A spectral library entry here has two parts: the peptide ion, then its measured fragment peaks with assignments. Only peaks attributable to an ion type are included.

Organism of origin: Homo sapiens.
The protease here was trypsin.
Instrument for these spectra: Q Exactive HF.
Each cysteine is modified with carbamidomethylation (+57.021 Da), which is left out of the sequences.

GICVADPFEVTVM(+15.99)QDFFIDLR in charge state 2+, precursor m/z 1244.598
1) 171.1130: 17 [b2]
2) 175.1190: 22 [y1]
3) 232.1114: 33 [internal CV-CO]
4) 260.1056: 31 [internal CV]
5) 288.2030: 99 [y2]
6) 331.1427: 100 [b3]
7) 374.1702: 26 [internal PFE]
8) 403.2298: 33 [y3]
9) 430.2109: 21 [b4]
10) 446.1676: 43 [internal CVAD]
11) 473.2410: 29 [internal PFEV]
12) 516.3091: 19 [y4]
13) 616.2761: 13 [b6]
14) 650.3110: 11 [y10++]
15) 663.3829: 17 [y5]
16) 810.4397: 31 [y6]
17) 925.4739: 20 [y7]
18) 989.4243: 15 [b9]
19) 1200.5602: 33 [y9]
20) 1299.6512: 18 [y10]
21) 1400.6805: 67 [y11]
22) 1435.7467: 26 [y12-CH4SO]
23) 1499.7408: 19 [y12]
24) 1500.7422: 22 [y12 isotope]
25) 1808.9095: 45 [y15-CH4SO]
26) 1872.9346: 51 [y15]
27) 2059.0088: 18 [y17]
Confidence: very high, 99%